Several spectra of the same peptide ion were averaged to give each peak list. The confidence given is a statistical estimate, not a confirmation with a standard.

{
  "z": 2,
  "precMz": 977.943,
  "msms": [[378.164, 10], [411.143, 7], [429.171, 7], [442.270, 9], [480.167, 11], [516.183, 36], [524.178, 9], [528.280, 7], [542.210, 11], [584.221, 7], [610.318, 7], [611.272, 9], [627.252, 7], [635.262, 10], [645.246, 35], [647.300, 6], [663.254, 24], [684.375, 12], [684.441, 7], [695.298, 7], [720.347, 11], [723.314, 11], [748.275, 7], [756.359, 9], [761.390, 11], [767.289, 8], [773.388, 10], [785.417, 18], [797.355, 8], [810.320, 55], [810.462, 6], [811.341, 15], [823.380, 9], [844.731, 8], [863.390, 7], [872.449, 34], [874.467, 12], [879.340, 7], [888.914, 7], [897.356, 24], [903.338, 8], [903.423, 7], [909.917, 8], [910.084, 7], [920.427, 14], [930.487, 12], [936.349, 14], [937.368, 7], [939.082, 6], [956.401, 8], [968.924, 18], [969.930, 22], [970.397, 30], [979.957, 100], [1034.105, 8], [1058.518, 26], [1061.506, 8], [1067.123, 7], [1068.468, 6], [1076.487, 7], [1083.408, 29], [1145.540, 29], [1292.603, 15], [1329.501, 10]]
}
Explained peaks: 442.270: y4, 684.375: y7 +GQG, 785.417: y8 +T, 872.449: y9 +S, 1058.518: y11 +GE, 1145.540: y12 +S, 1292.603: y13 +F, 720.347: y14++ +F, 920.427: y18++, 429.171: b4, 516.183: b5 +S, 663.254: b6 +F, 810.320: b7 +F, 897.356: b8 +S, 1083.408: b10 +GE, 610.318: y6-NH3, 863.390: y17-NH3++, 411.143: b4-H2O, 645.246: b6-H2O, 879.340: b8-H2O, 936.349: b9-H2O, 635.262: a6, 968.924: prec-H2O++, 695.298: PTDSFF internal
Candidate: DPTDSFFSGESTGQGGLPR
Confidence: firm, 99%
PTMs: none
Theoretical neutral mass: 1953.8704 Da

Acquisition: Sample: Zea mays. Note that fragmentation was by CID.